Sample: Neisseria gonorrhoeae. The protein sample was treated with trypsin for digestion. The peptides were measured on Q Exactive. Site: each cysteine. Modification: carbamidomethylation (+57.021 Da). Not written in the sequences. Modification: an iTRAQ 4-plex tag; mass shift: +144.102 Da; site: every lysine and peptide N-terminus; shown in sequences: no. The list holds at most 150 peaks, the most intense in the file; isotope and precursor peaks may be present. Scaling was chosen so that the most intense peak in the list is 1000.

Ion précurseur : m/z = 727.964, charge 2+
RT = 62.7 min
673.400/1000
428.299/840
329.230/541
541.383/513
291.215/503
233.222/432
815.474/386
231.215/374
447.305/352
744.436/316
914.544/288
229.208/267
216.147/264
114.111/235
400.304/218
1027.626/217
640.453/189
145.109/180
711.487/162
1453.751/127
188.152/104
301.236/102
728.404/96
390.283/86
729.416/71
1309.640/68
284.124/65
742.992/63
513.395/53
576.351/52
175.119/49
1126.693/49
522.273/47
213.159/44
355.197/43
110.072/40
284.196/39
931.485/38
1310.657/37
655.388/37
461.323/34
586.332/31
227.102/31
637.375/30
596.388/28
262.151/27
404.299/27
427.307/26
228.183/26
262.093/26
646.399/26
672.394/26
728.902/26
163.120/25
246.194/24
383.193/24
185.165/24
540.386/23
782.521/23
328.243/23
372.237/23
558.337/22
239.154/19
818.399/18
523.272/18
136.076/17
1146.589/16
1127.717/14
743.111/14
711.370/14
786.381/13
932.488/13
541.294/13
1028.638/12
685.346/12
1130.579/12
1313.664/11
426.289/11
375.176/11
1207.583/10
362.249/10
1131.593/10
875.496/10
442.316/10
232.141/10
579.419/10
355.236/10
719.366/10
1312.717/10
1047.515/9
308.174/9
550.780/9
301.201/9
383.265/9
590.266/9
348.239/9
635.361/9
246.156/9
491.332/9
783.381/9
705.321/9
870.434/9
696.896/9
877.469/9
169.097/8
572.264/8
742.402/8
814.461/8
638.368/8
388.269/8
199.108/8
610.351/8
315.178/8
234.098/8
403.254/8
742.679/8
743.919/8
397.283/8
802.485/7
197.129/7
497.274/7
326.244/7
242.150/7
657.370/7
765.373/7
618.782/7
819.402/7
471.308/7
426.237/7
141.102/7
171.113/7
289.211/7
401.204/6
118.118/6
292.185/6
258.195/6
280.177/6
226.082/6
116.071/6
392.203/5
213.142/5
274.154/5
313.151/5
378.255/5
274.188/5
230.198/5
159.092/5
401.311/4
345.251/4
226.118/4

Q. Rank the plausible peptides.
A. {"ALVLVAAPEGVK": "99%"}

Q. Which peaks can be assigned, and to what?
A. 114.111 (reporter) | 141.102 (internal AP-CO) | 145.109 (intact tag) | 169.097 (internal AP) | 171.113 (internal VA) | 185.165 (internal LV-CO) | 188.152 (a1) | 199.108 (internal PE-CO) | 213.159 (internal LV) | 216.147 (b1) | 227.102 (internal PE) | 242.150 (internal VAA) | 274.188 (y1-NH3) | 284.124 (internal PEG) | 284.196 (internal LVA) | 291.215 (y1) | 301.236 (a2) | 326.244 (internal LVL) | 329.230 (b2) | 355.236 (internal LVAA) | 383.193 (internal PEGV) | 383.265 (internal VLVA) | 390.283 (y2) | 400.304 (a3) | 401.311 (a3 iso1) | 428.299 (b3) | 447.305 (y3) | 541.383 (b4) | 558.337 (y4-H2O) | 576.351 (y4) | 640.453 (b5) | 655.388 (y5-H2O) | 673.400 (y5) | 711.487 (b6) | 744.436 (y6) | 782.521 (b7) | 815.474 (y7) | 914.544 (y8) | 1027.626 (y9) | 1028.638 (y9 iso1) | 1126.693 (y10)

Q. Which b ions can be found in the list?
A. b1, b2, b3, b4, b5, b6 and b7.

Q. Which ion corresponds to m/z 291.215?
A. m/z 291.215 = y1; the last residue (K), charge 1+.

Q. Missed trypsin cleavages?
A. None present.

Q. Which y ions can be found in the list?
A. y1, y2, y3, y4, y5, y6, y7, y8, y9 and y10.